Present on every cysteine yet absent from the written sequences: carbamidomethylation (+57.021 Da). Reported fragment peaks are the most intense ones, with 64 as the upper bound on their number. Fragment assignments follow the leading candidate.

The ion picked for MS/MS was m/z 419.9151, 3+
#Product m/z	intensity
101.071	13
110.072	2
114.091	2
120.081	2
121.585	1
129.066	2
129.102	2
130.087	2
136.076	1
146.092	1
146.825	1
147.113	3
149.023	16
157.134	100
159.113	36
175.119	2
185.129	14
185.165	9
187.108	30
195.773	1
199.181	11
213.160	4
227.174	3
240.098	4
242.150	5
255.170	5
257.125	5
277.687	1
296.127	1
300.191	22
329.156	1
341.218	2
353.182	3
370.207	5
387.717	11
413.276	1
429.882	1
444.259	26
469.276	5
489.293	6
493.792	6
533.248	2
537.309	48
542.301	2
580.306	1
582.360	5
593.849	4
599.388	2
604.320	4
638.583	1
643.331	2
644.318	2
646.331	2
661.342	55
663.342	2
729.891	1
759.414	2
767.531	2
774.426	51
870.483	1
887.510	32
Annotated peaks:
m/z 147.113: y1 +K
m/z 489.293: y3 +RW
m/z 604.320: y4 +D
m/z 661.342: y5 +G
m/z 774.426: y6 +L
m/z 387.717: y6²⁺
m/z 887.510: y7 +I
m/z 444.259: y7²⁺
m/z 493.792: y8²⁺ +V
m/z 537.309: y9²⁺ +S
m/z 593.849: y10²⁺ +I
m/z 185.129: b2 +AI
m/z 129.102: y1-H2O
m/z 130.087: y1-NH3
m/z 643.331: y5-H2O
m/z 644.318: y5-NH3
m/z 870.483: y7-NH3
m/z 157.134: a2
m/z 159.113: internal-SV-CO
m/z 185.165: internal-VI-CO
m/z 187.108: internal-SV
m/z 199.181: internal-IL-CO
m/z 213.160: internal-VI
m/z 227.174: internal-IL
m/z 300.191: internal-ISV
m/z 329.156: internal-GDR
m/z 413.276: internal-ISVI
Proposed sequence: AISVILGDRWK
Confidence: secure, 99%
Alternatives: nothing close
Calculated monoisotopic mass: 1256.7241 Da
Mass error: -0.5 ppm
Cleavages seen: 9 of 10
Protein: HMG box-containing protein 1 (HBP1, O60381)
Residues: 463-473
Species: Homo sapiens
Precursor neutral mass: 1256.723 Da

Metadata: Origin (species): Homo sapiens. Experimental condition: strain: U2OS; material: cells; method: Q Exactive HF; fraction: F6. Enzymatic digestion was performed using trypsin. Fragmentation mode: HCD.